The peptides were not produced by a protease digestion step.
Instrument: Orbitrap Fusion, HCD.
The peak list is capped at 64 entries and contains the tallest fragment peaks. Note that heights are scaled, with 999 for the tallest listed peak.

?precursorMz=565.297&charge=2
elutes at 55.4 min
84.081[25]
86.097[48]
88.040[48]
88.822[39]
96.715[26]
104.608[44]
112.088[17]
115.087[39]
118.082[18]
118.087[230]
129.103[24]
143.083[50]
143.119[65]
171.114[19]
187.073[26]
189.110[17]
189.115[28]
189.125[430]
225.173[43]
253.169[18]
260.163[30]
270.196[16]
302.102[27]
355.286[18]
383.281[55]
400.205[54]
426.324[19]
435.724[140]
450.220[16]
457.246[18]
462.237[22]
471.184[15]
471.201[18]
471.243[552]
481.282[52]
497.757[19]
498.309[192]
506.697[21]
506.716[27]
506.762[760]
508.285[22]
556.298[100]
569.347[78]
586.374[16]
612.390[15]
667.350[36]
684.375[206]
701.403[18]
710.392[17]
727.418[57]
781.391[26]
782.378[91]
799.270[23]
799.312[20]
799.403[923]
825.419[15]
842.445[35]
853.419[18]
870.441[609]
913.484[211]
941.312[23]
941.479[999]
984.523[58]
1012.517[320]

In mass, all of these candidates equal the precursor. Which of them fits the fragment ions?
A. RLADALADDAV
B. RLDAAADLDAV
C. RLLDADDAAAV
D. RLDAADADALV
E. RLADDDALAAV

RLLDADDAAAV, labeled C.

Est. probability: 0.99
Peak assignments: imm L/I (86.097); imm D (88.040); imm R-NH3 (112.088); internal AA-CO (115.087); y1 (118.087); internal AA (143.083); y2-H2O (171.114); internal DA (187.073); y2 (189.125); b2-NH3 (253.169); y3 (260.163); b2 (270.196); internal DAD (302.102); a3 (355.286); b3 (383.281); b7^2 (400.205); b8^2 (435.724); b9-H2O^2 (462.237); b9^2 (471.243); b4-NH3 (481.282); b10-H2O^2 (497.757); b4 (498.309); b10^2 (506.762); prec-H2O^2 (556.298); b5 (569.347); b6-NH3 (667.350); b6 (684.375); b7-H2O (781.391); b7-NH3 (782.378); b7 (799.403); a8 (842.445); b8-NH3 (853.419); b8 (870.441); a9 (913.484); b9 (941.479); a10 (984.523); b10 (1012.517)